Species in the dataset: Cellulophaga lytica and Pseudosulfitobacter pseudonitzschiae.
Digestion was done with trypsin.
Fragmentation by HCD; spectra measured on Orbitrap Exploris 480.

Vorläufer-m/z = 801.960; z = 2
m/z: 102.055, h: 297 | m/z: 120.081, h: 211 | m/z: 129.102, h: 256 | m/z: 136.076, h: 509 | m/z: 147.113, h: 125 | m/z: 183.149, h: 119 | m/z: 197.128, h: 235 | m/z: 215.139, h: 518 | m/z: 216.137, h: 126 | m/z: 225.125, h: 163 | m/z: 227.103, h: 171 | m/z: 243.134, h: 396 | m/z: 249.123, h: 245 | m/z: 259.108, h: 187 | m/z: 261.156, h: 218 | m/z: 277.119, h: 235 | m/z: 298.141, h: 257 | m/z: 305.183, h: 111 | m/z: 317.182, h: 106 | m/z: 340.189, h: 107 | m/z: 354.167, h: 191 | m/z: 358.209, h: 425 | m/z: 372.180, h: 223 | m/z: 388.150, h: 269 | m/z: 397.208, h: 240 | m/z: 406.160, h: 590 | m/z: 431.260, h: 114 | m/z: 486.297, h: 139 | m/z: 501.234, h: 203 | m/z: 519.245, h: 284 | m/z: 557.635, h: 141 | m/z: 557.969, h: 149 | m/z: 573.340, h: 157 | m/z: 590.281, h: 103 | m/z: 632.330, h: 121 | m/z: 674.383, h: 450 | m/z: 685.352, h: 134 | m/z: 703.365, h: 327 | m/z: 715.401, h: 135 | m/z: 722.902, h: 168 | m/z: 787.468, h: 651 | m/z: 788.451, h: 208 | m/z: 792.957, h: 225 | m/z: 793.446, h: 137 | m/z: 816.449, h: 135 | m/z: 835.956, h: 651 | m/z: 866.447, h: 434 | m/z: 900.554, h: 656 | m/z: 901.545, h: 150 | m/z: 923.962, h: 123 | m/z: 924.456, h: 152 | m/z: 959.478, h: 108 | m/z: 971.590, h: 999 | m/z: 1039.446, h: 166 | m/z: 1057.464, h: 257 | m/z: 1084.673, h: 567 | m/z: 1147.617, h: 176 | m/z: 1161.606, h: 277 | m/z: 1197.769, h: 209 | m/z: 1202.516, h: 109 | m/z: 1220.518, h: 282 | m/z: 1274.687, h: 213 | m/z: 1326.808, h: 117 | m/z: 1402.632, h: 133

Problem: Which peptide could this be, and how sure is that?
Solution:
#1 EFELLALLTSKPNK | high

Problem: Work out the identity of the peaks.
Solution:
ion	m/z
y_9	971.59
y_8	900.55
y_7	787.47
b_3	406.16
y_10	1084.67
internal-LT	215.14
y_6	674.38
y_3	358.21
internal-EL	243.13
b_6	703.37
a_1	102.06
b_4	519.25
b_3-H2O	388.15
y_1-H2O	129.10
a_2	249.12
internal-LT-H2O	197.13
b_2	277.12
precursor-H2O++	792.96
y_2	261.16
imm F	120.08
y_11	1197.77
a_7	788.45
b_4-H2O	501.23
b_2-H2O	259.11
internal-EL-H2O	225.13
y_5	573.34
precursor-NH3++	793.45
b_7	816.45
b_6-H2O	685.35
y_1	147.11
b_5	632.33
y_12	1326.81
internal-TSK	317.18
Likely also present: EGDNLHYDLYISIPEAVLGTSKEIDAVGGK, 4+, precursor 801.66. Ions: y_5 431.26, b_9 1057.46, y_12 1161.61, b_10 1220.52